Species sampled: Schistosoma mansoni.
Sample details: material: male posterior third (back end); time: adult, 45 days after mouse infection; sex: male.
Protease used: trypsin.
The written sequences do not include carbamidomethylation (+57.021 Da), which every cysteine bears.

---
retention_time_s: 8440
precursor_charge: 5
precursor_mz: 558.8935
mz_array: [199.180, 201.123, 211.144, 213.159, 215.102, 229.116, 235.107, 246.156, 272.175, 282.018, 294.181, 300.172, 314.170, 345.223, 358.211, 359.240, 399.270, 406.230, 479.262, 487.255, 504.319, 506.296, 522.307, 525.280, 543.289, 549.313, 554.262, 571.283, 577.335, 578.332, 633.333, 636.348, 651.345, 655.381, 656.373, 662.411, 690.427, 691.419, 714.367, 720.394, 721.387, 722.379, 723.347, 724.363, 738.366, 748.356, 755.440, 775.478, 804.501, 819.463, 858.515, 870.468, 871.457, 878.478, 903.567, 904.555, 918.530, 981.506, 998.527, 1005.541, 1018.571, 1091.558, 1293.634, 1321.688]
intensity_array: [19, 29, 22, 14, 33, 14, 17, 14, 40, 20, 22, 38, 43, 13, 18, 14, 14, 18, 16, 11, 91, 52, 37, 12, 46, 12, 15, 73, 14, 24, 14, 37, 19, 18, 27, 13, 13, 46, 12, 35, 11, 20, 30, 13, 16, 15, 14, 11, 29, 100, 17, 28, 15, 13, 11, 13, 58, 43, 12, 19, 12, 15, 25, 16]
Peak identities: y4 = 406.230, y5 = 543.289, y6 = 656.373, y7 = 755.440, y8 = 870.468, y9 = 998.527, b5 = 571.283, b8 = 878.478, b11 = 1293.634, y5-H2O = 525.280, y9-NH3 = 981.506, b5-NH3 = 554.262, b7-NH3 = 748.356, b13-H2O 2+ = 738.366, internal-PPIYHD = 723.347
Ranking:
1. KAQQDPPIYHDLSVSLQDVLHGTTK (confidence 90%)
PTMs: none | Chemical formula: C123H196N34O40 | Calculated monoisotopic mass: 2789.4348 Da | Precursor error: -1.3 ppm | Matched intensity: 24% | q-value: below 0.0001 | Source protein: DnaJ homolog subfamily B member 13 (G4VQD2) | Location: 151-175 | Residues the ladder does not order: K1-D5, P6-I8, Y9-D11, L12-L16, G22-K25